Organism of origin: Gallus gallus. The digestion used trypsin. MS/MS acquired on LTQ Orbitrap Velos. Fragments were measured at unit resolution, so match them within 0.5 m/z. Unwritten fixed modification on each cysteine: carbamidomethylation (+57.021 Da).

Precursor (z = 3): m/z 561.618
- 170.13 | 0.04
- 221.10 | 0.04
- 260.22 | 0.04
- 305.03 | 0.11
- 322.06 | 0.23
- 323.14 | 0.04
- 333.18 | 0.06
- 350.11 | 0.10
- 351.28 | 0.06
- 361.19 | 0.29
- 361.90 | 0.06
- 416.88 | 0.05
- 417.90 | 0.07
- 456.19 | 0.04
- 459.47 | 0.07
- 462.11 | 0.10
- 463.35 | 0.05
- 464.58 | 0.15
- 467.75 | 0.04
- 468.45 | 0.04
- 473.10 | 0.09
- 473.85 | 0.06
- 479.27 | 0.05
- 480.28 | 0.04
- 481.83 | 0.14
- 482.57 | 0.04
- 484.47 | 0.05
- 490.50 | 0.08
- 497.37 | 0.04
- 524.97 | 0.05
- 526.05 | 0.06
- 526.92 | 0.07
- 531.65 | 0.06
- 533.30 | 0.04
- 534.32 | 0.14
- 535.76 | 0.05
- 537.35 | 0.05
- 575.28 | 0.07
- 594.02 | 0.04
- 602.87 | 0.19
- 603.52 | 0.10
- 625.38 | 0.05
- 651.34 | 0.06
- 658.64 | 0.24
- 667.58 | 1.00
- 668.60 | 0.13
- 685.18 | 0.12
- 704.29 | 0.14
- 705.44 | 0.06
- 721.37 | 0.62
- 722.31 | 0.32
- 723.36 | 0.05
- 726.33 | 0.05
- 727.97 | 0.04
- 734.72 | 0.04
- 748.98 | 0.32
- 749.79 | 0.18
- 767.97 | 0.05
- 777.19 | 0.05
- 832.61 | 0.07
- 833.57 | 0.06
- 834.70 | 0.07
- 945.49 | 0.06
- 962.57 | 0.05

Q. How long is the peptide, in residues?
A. The peptide is 13 residues long.

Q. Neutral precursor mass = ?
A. From (m/z − 1.00728) × 3 we get 1681.832 Da.

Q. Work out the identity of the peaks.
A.
361.19  y6^2
417.90  y7^2
602.87  y10^2
667.58  y11^2
748.98  y12^2
350.11  b2
479.27  b3
658.64  y11-H2O^2
481.83  y8^2 or b7^2
704.29  b11^2 or y6-NH3
721.37  y6 or b5

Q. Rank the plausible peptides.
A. WYEIEKLPSNFEK
Probability: 99%

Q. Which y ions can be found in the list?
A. y6, y7, y10, y11 and y12.

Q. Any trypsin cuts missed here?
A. Yes: after K6 (1 in all).